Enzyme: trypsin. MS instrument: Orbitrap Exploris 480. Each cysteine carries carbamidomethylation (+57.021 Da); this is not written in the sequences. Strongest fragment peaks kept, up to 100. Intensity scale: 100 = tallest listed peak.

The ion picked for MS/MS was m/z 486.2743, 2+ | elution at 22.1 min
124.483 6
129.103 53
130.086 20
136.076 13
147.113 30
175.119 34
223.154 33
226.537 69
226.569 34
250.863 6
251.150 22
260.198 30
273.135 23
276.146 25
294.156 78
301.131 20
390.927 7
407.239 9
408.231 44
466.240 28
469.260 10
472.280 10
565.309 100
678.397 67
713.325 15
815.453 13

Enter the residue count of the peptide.
The peptide has 9 residues.

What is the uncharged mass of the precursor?
From (m/z − 1.00728) × 2 we get 970.534 Da.

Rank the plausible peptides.
GVHIVGYAR
Confidence: 99%

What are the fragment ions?
129.10: a2
136.08: immonium Y
175.12: y1
223.15: internal HI-CO
251.15: internal HI
276.15: b3-H2O
294.16: b3
407.24: b4
408.23: y7^2
466.24: y4
565.31: y5
678.40: y6
815.45: y7

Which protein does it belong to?
Glucose-6-phosphate 1-dehydrogenase (DAEQUDRAFT_192566, A0A165U5I0, Daedalea quercina), residues 58 to 66; number of other genes with the same peptide: 1.

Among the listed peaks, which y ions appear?
y1, y4, y5, y6 and y7.

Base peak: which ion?
That's y5 at m/z 565.309, in other words the last 5 residues (VGYAR), charge 1+.

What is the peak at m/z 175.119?
m/z 175.119 represents y1, namely the last residue (R), charge 1+.